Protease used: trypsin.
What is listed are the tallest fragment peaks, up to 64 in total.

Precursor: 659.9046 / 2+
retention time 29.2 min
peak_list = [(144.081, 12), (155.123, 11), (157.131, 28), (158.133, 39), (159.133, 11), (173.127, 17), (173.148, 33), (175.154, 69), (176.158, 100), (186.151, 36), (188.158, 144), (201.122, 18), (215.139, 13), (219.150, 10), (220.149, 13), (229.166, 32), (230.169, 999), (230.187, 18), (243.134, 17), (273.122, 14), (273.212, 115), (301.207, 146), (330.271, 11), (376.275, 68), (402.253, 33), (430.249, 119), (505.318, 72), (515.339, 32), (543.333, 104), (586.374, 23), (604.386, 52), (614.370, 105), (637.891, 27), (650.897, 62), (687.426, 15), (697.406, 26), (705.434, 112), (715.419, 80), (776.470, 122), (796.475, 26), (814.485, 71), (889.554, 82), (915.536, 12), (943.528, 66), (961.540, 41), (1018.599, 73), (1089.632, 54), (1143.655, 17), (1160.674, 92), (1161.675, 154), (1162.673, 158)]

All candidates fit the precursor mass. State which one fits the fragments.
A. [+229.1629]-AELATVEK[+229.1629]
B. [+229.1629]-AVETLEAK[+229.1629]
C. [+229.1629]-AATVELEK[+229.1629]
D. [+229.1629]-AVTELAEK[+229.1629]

Select A ([+229.1629]-AELATVEK[+229.1629]). b and y ions matched in the spectrum: 14 for A, 4 for B, 6 for C and 6 for D.

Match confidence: 99%
Matched peaks: 376.275: y1, 505.318: y2, 604.386: y3, 705.434: y4, 776.470: y5, 889.554: y6, 1018.599: y7, 301.207: b1, 430.249: b2, 543.333: b3, 614.370: b4, 715.419: b5, 814.485: b6, 943.528: b7, 586.374: y3-H2O, 687.426: y4-H2O, 697.406: b5-H2O, 796.475: b6-H2O, 273.212: a1, 402.253: a2, 515.339: a3, 915.536: a7, 650.897: precursor-H2O^2, 173.127: int TV-CO, 201.122: int TV, 215.139: int EL-CO, 243.134: int EL, 230.169: intact tag